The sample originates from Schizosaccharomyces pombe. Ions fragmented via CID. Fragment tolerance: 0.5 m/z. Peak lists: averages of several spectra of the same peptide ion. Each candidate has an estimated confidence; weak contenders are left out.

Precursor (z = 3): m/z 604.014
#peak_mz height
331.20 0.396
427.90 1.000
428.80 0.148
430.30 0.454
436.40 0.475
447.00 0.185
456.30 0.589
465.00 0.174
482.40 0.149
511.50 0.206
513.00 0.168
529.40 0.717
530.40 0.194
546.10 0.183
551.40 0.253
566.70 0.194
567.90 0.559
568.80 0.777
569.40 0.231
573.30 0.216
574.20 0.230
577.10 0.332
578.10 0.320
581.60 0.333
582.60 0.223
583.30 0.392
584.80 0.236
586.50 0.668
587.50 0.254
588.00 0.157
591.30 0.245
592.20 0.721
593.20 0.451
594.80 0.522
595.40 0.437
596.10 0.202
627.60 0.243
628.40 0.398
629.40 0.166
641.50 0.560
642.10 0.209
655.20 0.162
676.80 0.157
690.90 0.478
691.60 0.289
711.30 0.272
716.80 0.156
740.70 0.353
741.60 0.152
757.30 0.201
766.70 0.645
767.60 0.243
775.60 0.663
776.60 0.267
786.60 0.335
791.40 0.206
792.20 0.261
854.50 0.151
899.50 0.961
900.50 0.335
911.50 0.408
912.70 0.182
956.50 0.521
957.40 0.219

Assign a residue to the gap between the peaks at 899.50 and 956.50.
Between the peaks lies a gap of 57.00, matching glycine (G), for which the residue mass is 57.02.

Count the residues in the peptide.
16 amino acid residues.

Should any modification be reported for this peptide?
None to report.

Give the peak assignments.
331.20 is y3 | 427.90 is y8++ | 430.30 is y4 | 456.30 is y9++ | 513.00 is y10++ | 529.40 is y5 | 530.40 is y5 iso1 | 586.50 is y11++ | 592.20 is b10++ | 628.40 is y6 | 629.40 is y6 iso1 | 641.50 is b11++ | 655.20 is y12++ | 690.90 is b12++ | 740.70 is b13++ | 757.30 is y7 | 775.60 is y14++ | 854.50 is y8 | 899.50 is b7 | 900.50 is b7 iso1 | 911.50 is y9 | 956.50 is b8 | 957.40 is b8 iso1

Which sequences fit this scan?
LFQLHFIGPEVVVPSK (99%)

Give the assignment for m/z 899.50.
The ion b7 accounts for m/z 899.50: the first 7 residues (LFQLHFI), charge 1+.

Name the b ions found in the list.
b7, b8, b10, b11, b12 and b13.

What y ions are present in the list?
y3, y4, y5, y6, y7, y8, y9, y10, y11, y12 and y14.

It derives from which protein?
Protein mss51 (mss51, Q9UTB4), residues 223 to 238.